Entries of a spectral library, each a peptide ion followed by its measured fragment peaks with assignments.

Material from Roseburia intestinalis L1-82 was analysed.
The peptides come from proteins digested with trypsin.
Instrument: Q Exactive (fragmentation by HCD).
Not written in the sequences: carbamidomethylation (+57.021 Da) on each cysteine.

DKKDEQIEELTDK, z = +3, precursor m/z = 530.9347
110.072 22
120.081 30
129.098 4
129.102 100 y1-H2O+
130.086 24 y1-NH3+
136.076 13
147.113 49 y1+
173.128 6
175.119 31
185.164 5
186.123 7
197.128 16 int(LT-H2O)
201.123 12
209.092 6
215.139 13 int(LT)
217.082 5 int(TD)
226.118 23 b2-H2O+
241.082 5 int(EE-H2O)
243.134 13 int(IE)
244.129 12 b2+
258.108 5 int(EQ)
259.092 13 int(EE)
262.140 38 y2+
294.654 4
308.159 11
317.164 15
326.171 6
345.178 5 y3-H2O+
346.155 4
349.199 5
354.165 4 int(IEE-H2O)
355.161 21
363.187 56 y3+
364.165 4 b6-NH3++
372.174 7 int(IEE)
372.224 4 b3+
372.680 17 b6++
373.705 5
400.266 6
406.711 30
415.224 45
420.708 4 b7-NH3++
437.203 13
458.261 5 y4-H2O+
476.271 33 y4+
487.251 16 b4+
524.930 6 precursor-H2O+++
525.259 12 precursor-NH3+++
549.352 4
558.266 4 b9++
587.304 23 y5-H2O+
598.284 12 b5-H2O+
605.314 46 y5+
616.298 4 b5+
633.317 4
665.820 6 y11-NH3++
674.336 12 y11++
698.337 5
716.347 26 y6-H2O+
726.337 4 b6-H2O+
727.324 5 b6-NH3+
734.357 86 y6+
744.352 31 b6+
847.440 21 y7+
Probability: 99%

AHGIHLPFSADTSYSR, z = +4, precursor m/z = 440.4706
129.102 28
130.061 5
136.076 44 immonium Y
136.087 8
143.118 5
158.092 13 y1-NH3+
159.076 8 int(SA)
166.061 8
171.076 8 int(TS-H2O)
175.119 36 y1+
181.108 11 a2+
189.087 12 int(TS)
192.076 14
199.071 8 int(DT-H2O)
207.113 6
209.103 42 b2+
213.110 6 y3++
217.082 6 int(DT)
217.133 38
223.108 23 int(SY-CO)
244.640 14
245.126 27 y2-NH3+
251.102 6 int(SY)
251.150 7 int(IH)
258.637 17 b5++
262.151 67 y2+
266.125 20 b3+
272.172 11
301.181 7
308.171 21 int(HGI)
314.150 24 int(PFS-H2O)
315.179 20 b6++
325.198 6
332.108 7
332.160 14 int(PFS)
341.194 7
351.213 6 a4+
363.706 12 b7++
379.209 15 b4+
407.203 7 y3-H2O+
408.185 6 y3-NH3+
421.256 12 int(GIHL)
423.242 9
425.214 100 y3+
436.231 5
437.240 10 b8++
445.232 8 int(HGIH)
471.751 25 b9-H2O++
480.757 9 b9++
481.230 7
488.273 12 a5+
507.269 8 b10-H2O++
512.246 67 y4+
516.268 52 b5+
518.224 14 int(PFSAD)
558.311 9
573.788 7 b11++
576.315 6
601.357 15 a6+
613.294 18 y5+
629.351 53 b6+
642.299 8
710.310 6 y6-H2O+
868.377 13 y8-H2O+
Probability: 99%

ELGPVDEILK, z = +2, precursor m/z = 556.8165
84.045 11 immonium E-H2O
84.081 19 immonium K-NH3
86.097 100 immonium L/I
92.139 5
102.055 9 a1+
110.071 6
115.087 4
120.081 35
127.087 14 int(GP-CO)
128.107 14
129.066 5
129.102 21 y1-H2O+
130.086 10 y1-NH3+
136.076 11
143.118 5 int(LG-CO)
147.113 20 y1+
155.081 16 int(GP)
155.118 4
169.133 11 int(PV-CO)
171.113 3 int(LG)
173.128 24
175.119 16
183.113 7
183.149 7
185.165 8
187.071 4
187.144 4
197.128 18 int(PV)
199.181 5
201.123 15
211.144 3
213.160 5
215.139 44 a2+
217.082 8 int(DE-CO)
225.123 15 b2-H2O+
226.155 6
243.134 6 b2+
245.077 5 int(DE)
254.149 4 int(GPV)
258.108 3
260.197 10 y2+
288.119 8
298.139 7
305.160 5
312.155 4 int(PVD)
316.150 5
358.160 5 int(DEI)
359.155 5
369.177 4 int(GPVD)
373.281 4 y3+
407.239 15 y7++
435.751 4 y8++
450.270 4
502.324 4 y4+
540.293 10
617.350 19 y5+
653.377 12
716.418 12 y6+
724.416 10
795.452 10
813.470 7 y7+
870.493 15 y8+
910.478 15
1011.525 5
Probability: 99%

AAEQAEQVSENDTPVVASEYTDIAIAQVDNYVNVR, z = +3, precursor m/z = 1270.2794
272.124 9 b3+
274.187 14 y2+
296.197 11 int(PVV)
311.135 7 int(AEQ-H2O)
313.187 4 int(IAQ)
329.145 19 int(AEQ)
367.234 9 int(PVVA)
371.203 6 y3-NH3+
380.144 11 int(SEY)
383.156 6 b4-NH3+
388.230 34 y3+
400.183 13 b4+
428.214 4 int(AEQV)
451.183 4 int(ASEY)
454.193 5 b5-NH3+
471.220 15 b5+
487.299 22 y4+
511.214 5
529.226 5
582.252 7 b6-H2O+
583.310 6 int(PVVASE)
596.220 5
600.262 16 b6+
650.361 12 y5+
667.256 6
691.300 5
728.321 23 b7+
756.351 5
762.329 6
764.405 38 y6+
780.339 6
809.376 9 b8-H2O+
810.363 5 b8-NH3+
827.390 41 b8+
842.388 5
851.375 5
879.432 46 y7+
896.411 5 b9-H2O+
913.425 6
914.423 8 b9+
962.443 9
978.500 30 y8+
1025.451 7 b10-H2O+
1088.549 5 y9-H2O+
1089.533 6 y9-NH3+
1106.559 43 y9+
1160.569 6 y10-NH3+
1177.596 100 y10+
1272.539 6 b12+
1290.680 46 y11+
1344.695 6 y12-NH3+
1355.584 5
1361.717 44 y12+
1373.580 15 b13+
1474.793 9 y13+
1490.624 5
1569.700 4 b15+
1589.835 8 y14+
1590.837 12 y14+ isotope
1668.769 5 b16+
1690.866 9 y15+
1853.941 7 y16+
2070.007 7 y18+
2141.055 8 y19+
Probability: 99%

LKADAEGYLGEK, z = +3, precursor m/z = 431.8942
91.055 5
91.058 4
92.137 3
98.985 33
102.055 45 immonium E
110.071 7
115.087 3
119.049 5
120.081 8
129.102 74 y1-H2O+
130.050 9
130.086 22 y1-NH3+
136.076 100 immonium Y
141.066 6
147.113 44 y1+
155.117 4
159.076 10 int(AD-CO)
166.097 3
171.113 6 int(LG)
175.119 5
177.102 7
187.071 15 int(AD)
193.097 27 int(GY-CO)
200.139 5 int(KA)
201.087 5 int(AE)
208.953 6
210.123 3
210.950 5
221.092 8 int(GY)
223.634 6 y4++
228.134 9
236.149 3
240.134 6
242.186 6 b2+
249.159 7
258.108 7 int(ADA)
258.145 13 y2-H2O+
276.155 9 y2+
276.170 4
278.160 3
297.155 5
298.139 3
300.155 4 int(LGE)
300.671 3
315.166 5 y3-H2O+
333.177 56 y3+
343.161 3
344.976 9
355.069 3
359.028 3
361.025 4
386.203 4 int(KADA)
414.198 10
428.250 6 b4+
446.260 47 y4+
499.287 8 b5+
515.247 4
537.804 3
560.277 5
590.796 3 y11++
609.324 6 y5+
666.345 25 y6+
685.350 8 b7+
848.412 3 b8+
Probability: 99%